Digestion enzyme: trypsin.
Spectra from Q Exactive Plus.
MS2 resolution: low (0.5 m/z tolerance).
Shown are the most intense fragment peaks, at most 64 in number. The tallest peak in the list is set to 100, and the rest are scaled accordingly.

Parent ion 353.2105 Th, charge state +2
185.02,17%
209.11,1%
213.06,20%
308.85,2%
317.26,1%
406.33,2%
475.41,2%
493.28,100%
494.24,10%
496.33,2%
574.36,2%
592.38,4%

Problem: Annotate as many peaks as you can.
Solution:
y5: 493.28
b2: 213.06
a2: 185.02
y5+i: 494.24
y6: 592.38
y6-H2O: 574.36

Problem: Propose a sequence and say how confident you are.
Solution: LVSTSAK (confidence 0.98)

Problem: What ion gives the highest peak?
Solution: That's y5 at m/z 493.28, in other words the last 5 residues (STSAK), charge 1+.

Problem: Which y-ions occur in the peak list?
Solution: y5 and y6.

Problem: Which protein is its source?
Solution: Methyl-accepting chemotaxis protein TlpB (tlpB, P39217), residues 312 to 318.